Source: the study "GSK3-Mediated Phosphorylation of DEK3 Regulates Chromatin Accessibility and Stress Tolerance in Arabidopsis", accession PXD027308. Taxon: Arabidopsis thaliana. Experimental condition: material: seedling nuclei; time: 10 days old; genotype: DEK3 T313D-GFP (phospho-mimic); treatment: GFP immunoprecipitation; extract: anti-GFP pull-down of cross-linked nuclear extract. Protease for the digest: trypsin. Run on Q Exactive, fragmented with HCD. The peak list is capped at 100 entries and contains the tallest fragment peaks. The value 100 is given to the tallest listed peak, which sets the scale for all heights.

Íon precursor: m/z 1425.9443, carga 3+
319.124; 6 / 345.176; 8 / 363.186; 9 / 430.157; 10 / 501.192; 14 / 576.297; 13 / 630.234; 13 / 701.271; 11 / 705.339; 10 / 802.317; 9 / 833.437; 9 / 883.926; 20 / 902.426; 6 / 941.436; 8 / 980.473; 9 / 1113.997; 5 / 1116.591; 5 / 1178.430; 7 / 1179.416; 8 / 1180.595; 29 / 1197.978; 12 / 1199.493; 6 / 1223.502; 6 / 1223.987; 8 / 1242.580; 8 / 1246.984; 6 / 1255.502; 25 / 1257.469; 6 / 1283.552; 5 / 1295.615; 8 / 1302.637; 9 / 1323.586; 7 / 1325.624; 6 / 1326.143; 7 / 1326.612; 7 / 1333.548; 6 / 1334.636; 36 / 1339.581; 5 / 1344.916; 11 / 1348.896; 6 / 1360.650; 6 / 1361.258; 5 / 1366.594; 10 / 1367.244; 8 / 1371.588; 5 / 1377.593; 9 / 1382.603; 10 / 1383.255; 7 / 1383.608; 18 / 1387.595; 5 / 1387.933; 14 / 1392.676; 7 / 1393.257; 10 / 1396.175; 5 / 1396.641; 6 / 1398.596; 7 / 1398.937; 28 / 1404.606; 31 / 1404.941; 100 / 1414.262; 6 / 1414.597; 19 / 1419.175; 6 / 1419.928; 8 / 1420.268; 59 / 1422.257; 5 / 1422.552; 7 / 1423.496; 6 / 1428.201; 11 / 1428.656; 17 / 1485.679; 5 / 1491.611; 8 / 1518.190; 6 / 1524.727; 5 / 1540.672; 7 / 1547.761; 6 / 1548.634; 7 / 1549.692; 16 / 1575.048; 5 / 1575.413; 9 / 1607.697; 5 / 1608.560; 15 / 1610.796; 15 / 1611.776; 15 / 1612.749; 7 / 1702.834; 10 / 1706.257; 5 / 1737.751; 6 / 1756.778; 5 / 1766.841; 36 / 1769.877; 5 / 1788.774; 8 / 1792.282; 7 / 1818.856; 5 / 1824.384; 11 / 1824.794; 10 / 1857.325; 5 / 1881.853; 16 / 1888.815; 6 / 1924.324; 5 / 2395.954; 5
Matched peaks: 363.186 (y3), 576.297 (y5), 705.339 (y6), 833.437 (y7), 980.473 (y8), 1180.595 (y10), 1295.615 (y11), 1766.841 (y16), 883.926 (y16 2+), 1881.853 (y17), 941.436 (y17 2+), 1334.636 (y24 2+), 1549.692 (y28 2+), 1737.751 (y31 2+), 1387.595 (y38 3+), 430.157 (b4), 501.192 (b5), 630.234 (b6), 701.271 (b7), 802.317 (b8), 1178.430 (b11), 1608.560 (b15), 1197.978 (b22 2+), 1255.502 (b23 2+), 1333.548 (b25 2+), 1548.634 (b29 2+), 345.176 (y3-H2O), 1116.591 (y10-CH4SO), 1360.650 (y12-CH4SO), 1302.637 (y24-CH4SO 2+), 1325.624 (y24-H2O 2+), 1540.672 (y28-H2O 2+), 1246.984 (b23-NH3 2+), 1404.606 (prec-CH4SO 3+), 1419.928 (prec-H2O 3+), 1420.268 (prec-NH3 3+), 1387.933 (y38 3+ iso1), 1404.941 (prec-CH4SO 3+ iso1)
Hits:
- DEGQAEATNM[+15.9949]DEDADGKKEQTDDGVSVEDTVM[+15.9949]KENVESK - 0.90
Modified residues: oxidation on M10 and oxidation on M32 | Monoisotopic mass: 4274.8075 Da | Mass error: +0.8 ppm | Neutral mass: 4274.811 Da | Order not shown by the fragments: E2-Q4, N9-D11, E12-D15, G16-D22, G24-V25, S26-E28, T30-V31, N35-V36, E37-K39